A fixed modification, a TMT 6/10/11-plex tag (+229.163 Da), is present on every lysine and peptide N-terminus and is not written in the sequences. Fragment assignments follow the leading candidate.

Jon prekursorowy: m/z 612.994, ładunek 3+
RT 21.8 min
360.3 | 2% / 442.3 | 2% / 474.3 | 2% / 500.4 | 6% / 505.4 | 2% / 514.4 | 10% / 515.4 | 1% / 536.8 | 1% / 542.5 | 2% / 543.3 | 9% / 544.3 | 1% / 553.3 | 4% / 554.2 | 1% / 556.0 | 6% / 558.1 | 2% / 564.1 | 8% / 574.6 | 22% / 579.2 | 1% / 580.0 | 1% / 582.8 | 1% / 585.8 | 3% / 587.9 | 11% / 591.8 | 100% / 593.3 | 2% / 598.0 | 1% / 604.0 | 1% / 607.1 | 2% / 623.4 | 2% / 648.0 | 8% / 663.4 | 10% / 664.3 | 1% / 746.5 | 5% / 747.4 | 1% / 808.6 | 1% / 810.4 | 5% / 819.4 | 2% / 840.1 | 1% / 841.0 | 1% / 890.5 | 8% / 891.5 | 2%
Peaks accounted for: 663.4 is y4, 810.4 is y5, 474.3 is y6^2, 591.8 is y8^2, 648.0 is y9^2, 543.3 is b3, 819.4 is b5, 890.5 is b6, 514.4 is b7^2, 587.9 is b8^2, 564.1 is b11^3, 544.3 is b3 13C, 664.3 is y4 13C, 891.5 is b6 13C
Proposed sequence: VVDLM[Dioxidation]AHM[Oxidation]ASKE
Estimated confidence: fairly high
Elemental formula: C72[13C]8H135N17[15N]2O25S2
Calculated mass: 1835.9527 Da
Intensity explained: 70%
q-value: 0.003
From protein: Glyceraldehyde-3-phosphate dehydrogenase (GAPDH, P04406)
Protein's organism: Homo sapiens
Precursor neutral mass: 1835.960 Da
Order not fixed by the main ion series: V1-D3, A9-K11

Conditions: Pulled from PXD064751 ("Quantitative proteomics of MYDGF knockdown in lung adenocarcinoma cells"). Taxon: Homo sapiens. The protease here was trypsin. Instrument and fragmentation method: Orbitrap Fusion Lumos, CID. Fragment masses are of low resolution, good to about 0.5 m/z.